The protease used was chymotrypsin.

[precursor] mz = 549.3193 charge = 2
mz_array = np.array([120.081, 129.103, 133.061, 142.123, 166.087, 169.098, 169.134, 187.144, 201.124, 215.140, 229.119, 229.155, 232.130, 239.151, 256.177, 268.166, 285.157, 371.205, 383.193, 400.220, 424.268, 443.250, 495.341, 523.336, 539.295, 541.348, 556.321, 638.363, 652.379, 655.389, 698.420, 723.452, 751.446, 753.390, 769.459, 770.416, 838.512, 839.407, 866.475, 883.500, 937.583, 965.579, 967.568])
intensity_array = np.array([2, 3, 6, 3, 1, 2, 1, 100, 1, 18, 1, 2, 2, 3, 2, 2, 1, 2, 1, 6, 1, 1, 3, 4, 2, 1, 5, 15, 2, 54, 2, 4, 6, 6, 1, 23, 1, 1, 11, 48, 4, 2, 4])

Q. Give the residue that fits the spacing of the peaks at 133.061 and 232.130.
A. Subtraction gives 99.069, which matches the residue mass of valine (V) (99.068).

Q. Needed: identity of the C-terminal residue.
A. Asparagine, written N.

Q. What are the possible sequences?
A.
1. TILDVRPAVN (0.98)

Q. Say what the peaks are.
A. 133.061 y1, 169.098 PA internal, 187.144 a2, 201.124 LD-CO internal, 215.140 b2, 229.119 LD internal, 232.130 y2, 256.177 VR internal, 268.166 PAV internal, 285.157 y3-H2O, 371.205 DVR internal, 383.193 y4-NH3, 400.220 y4, 424.268 VRPA internal, 443.250 b4, 539.295 y5-NH3, 556.321 y5, 638.363 y6-NH3, 655.389 y6, 698.420 b6, 753.390 y7-NH3, 770.416 y7, 866.475 y8-NH3, 883.500 y8, 937.583 a9, 965.579 b9

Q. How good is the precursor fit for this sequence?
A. The m/z calculates to 549.3193, so the error is 0.0 ppm.

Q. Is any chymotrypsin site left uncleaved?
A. Yes; the enzyme missed 1, after L3.

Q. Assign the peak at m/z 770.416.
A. At m/z 770.416 the ion is y7, which denotes the last 7 residues (DVRPAVN), charge 1+.